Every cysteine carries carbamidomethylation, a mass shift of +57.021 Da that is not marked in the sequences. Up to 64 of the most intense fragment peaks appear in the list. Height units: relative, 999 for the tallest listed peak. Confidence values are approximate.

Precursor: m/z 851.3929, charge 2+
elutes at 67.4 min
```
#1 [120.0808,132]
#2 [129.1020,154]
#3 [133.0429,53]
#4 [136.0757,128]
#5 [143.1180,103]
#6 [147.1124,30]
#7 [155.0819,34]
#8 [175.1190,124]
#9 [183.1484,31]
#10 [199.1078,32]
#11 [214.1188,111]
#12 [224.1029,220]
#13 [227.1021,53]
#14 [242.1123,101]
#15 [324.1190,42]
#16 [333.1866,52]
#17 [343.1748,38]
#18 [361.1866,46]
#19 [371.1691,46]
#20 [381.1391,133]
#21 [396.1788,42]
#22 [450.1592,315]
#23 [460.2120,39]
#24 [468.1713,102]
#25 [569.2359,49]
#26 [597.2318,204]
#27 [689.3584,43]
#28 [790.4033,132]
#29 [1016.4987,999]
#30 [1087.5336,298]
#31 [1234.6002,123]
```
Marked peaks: 1016.4987 [y10] | 450.1592 [b5-H2O] | 1087.5336 [y11] | 224.1029 [internal-PGS-H2O] | 597.2318 [b6-H2O] | 381.1391 [b4] | 790.4033 [y8] | 120.0808 [imm(F)] | 175.1190 [y1] | 1234.6002 [y12] | 468.1713 [b5] | 242.1123 [internal-PGS] | 227.1021 [internal-PE] | 333.1866 [y3] | 689.3584 [y7] | 324.1190 [b3] | 155.0819 [internal-PG] | 199.1078 [internal-PE-CO]
Proposed sequence: (-17.03)-QDPGSFAPETGVAEASR
Posterior probability: 99%
Modifications: cyclisation to pyroglutamate on the N-terminus
Elemental formula: C72H108N20O28
Theoretical neutral mass: 1700.7642 Da
Error: +4.1 ppm
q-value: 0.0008
Protein match: Maltase (DPMN_083432, A0A9D3Y8W0)
Measured neutral mass: 1700.771 Da
Stretches of unproven order: Q1-P3, P8-E9, G11-E14, A15-S16

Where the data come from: Biological source: Dreissena polymorpha. The peptides come from proteins digested with trypsin. Instrument used: Q Exactive HF.